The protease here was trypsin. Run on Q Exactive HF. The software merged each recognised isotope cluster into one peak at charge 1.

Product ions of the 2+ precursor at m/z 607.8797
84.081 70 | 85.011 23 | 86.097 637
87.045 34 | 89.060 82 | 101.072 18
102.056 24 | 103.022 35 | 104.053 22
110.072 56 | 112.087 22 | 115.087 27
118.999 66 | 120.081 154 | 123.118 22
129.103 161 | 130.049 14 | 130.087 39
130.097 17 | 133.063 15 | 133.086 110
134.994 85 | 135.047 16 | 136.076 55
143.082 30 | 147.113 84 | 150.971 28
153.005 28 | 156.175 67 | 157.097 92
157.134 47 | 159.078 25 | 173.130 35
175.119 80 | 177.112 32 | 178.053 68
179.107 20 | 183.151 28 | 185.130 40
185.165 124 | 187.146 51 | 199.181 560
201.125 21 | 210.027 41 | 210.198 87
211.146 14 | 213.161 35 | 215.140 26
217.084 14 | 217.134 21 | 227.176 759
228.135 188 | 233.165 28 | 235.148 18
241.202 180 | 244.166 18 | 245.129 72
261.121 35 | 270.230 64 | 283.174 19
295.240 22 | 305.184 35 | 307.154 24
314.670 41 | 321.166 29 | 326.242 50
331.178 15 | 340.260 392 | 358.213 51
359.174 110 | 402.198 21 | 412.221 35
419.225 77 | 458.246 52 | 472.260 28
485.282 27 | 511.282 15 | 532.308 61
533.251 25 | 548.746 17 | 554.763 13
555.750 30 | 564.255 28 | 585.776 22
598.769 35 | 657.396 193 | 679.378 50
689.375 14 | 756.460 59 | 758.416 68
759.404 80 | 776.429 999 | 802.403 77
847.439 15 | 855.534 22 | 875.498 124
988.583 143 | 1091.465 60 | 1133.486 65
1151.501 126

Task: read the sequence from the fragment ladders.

The precursor ion (m/z 607.8797, charge 2+) has a neutral mass of 1213.745 Da.

y ions: C-terminus first, starting mass water plus a proton (19.018):
y1 147.113: +128.095 = K
y3 305.184: +158.071 = perhaps A + S, or G + T (order unknown)
y4 419.225: +114.041 = N
y5 532.308: +113.083 = L/I
y6 679.378: +147.070 = F
y7 776.429: +97.051 = P
y8 875.498: +99.069 = V
y9 988.583: +113.085 = L/I
What is left from the last y ion to MH+: 226.17 = possibly L/I + L/I

The b series is read from the N-terminus and starts from a proton (1.007):
b2 227.176: +226.169 = possibly L/I + L/I
b3 340.260: +113.084 = L/I

What the steps support is (226.169 Da)LVPFLN(158.071 Da)K; they leave the rest open. Any L could be I.

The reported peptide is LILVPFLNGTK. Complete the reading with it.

LI accounts for the 226.169 gap (calc. 226.168).
GT accounts for the 158.071 gap (calc. 158.069).
The peptide's calculated mass is 1213.743 Da.

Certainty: 0.99
Assignments: 776.429: y7 | 227.176: b2 | 86.097: Imm-L/I | 199.181: a2 | 340.260: b3 | 228.135: int LN | 129.103: y1-H2O | 120.081: Imm-F | 988.583: y9 | 875.498: y8 | 185.165: int LV-CO | 147.113: y1 | 759.404: y7-NH3 | 419.225: y4 | 245.129: int PF | 84.081: Imm-K-NH3 | 758.416: y7-H2O | 532.308: y5 | 358.213: int PFL | 326.242: int ILV | 679.378: y6 | 130.087: y1-NH3 | 213.161: int LV | 305.184: y3 | 159.078: int GT | 402.198: y4-NH3 | 217.134: int PF-CO